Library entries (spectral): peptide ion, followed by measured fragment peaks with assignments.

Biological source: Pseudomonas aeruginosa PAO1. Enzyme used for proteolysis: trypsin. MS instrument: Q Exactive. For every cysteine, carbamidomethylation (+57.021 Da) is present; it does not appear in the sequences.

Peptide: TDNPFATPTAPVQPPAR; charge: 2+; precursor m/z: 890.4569
(129.102 96)
(147.113 78)
(175.119 31) <y1>
(178.054 75)
(210.025 237)
(217.134 32) <internal-PF-28>
(245.128 32) <internal-PF>
(246.180 103)
(254.150 37)
(259.108 27)
(316.165 62) <internal-PFA>
(327.203 27)
(331.125 33) <b3>
(357.213 36)
(387.203 24)
(417.214 36) <internal-PFAT>
(423.234 25) <y4-17>
(440.262 166) <y4>
(445.275 25)
(512.262 51)
(532.312 32)
(540.262 107)
(558.220 27) <b5-17>
(603.350 34)
(646.280 27) <b6>
(659.277 54)
(685.323 25)
(689.318 141)
(703.325 98)
(716.387 32) <y14-18^2>
(729.327 30) <b7-18>
(730.308 29) <b7-17>
(733.401 176)
(747.333 67) <b7>
(751.915 27)
(764.440 200) <y7>
(783.351 27)
(783.852 31)
(818.346 103)
(831.439 210)
(880.963 113)
(881.432 83)
(881.914 29)
(918.512 91) <y9-18>
(919.517 146)
(949.391 132)
(962.483 98)
(1013.538 84)
(1032.608 28)
(1033.579 1000) <y10>
(1077.513 155)
(1134.625 332) <y11>
(1146.638 83)
(1177.486 29)
(1205.656 175) <y12>
(1217.684 70)
(1240.569 191)
(1248.531 60)
(1346.728 61)
(1352.739 35) <y13>
(1377.642 36)
(1406.599 25)
(1449.811 32)
(1534.656 58)
Estimated probability: 0.99